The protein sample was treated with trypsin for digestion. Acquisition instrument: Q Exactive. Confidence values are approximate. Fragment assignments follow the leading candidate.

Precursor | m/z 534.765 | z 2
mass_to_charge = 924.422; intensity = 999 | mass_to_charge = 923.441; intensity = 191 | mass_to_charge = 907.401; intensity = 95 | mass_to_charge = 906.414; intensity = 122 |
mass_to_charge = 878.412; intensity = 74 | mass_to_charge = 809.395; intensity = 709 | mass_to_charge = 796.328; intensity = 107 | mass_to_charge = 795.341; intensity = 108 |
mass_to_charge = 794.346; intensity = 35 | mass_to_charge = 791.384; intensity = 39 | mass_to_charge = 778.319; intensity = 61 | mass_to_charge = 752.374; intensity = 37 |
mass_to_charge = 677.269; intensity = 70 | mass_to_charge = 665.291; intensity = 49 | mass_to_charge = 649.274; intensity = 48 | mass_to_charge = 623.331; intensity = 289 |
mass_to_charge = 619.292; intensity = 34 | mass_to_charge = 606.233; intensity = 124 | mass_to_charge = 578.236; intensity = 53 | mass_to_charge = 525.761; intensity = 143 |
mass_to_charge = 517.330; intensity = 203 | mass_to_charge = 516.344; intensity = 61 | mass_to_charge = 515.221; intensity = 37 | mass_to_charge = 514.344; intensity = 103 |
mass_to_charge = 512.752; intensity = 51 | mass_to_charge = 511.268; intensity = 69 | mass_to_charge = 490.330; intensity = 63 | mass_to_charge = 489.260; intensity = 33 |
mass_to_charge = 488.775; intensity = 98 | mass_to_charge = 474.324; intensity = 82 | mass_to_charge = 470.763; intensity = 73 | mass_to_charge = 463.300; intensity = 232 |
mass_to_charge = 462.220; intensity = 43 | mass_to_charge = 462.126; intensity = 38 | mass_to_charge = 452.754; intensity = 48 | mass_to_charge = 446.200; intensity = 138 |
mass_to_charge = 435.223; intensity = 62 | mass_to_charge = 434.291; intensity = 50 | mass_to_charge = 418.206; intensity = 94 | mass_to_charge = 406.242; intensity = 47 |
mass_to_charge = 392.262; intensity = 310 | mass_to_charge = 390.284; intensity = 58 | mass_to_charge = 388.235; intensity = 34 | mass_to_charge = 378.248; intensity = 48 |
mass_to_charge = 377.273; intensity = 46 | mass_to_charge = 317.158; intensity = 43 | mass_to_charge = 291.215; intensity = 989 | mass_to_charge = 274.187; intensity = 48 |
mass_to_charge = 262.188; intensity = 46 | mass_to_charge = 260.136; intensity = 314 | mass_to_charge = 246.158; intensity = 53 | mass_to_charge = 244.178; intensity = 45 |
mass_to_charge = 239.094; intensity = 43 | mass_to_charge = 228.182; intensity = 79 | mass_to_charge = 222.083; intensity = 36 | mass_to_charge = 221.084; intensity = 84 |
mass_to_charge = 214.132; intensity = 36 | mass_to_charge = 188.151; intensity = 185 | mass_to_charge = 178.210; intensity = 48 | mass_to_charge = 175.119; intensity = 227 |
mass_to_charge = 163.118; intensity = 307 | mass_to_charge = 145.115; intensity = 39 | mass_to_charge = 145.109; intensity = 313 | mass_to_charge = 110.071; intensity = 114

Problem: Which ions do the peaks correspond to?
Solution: 291.215 [y1+ +K[iTRAQ4plex]], 392.262 [y2+ +T], 463.300 [y3+ +A], 623.331 [y4+ +C[Carbamidomethyl]], 752.374 [y5+ +E], 809.395 [y6+ +G], 260.136 [b1+ +[iTRAQ4plex]-N[Deamidated]], 317.158 [b2+ +G], 446.200 [b3+ +E], 606.233 [b4+ +C[Carbamidomethyl]], 677.269 [b5+ +A], 778.319 [b6+ +T], 274.187 [y1-NH3+], 791.384 [y6-H2O+], 418.206 [a3+], 578.236 [a4+], 649.274 [a5+], 525.761 [precursor-H2O++], 145.109 [whole tag]

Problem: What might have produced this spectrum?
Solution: [iTRAQ4plex]-N[Deamidated]GEC[Carbamidomethyl]ATK[iTRAQ4plex]
Confidence: 99%

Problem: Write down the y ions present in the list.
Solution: y1, y2, y3, y4, y5 and y6.

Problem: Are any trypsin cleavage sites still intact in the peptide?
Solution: None.

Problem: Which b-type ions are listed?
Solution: b1, b2, b3, b4, b5 and b6.

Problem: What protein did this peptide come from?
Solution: Prostate and testis expressed 6 (Pate6, Q9CQB8), residues 30 to 36; number of other genes with the same peptide: 2.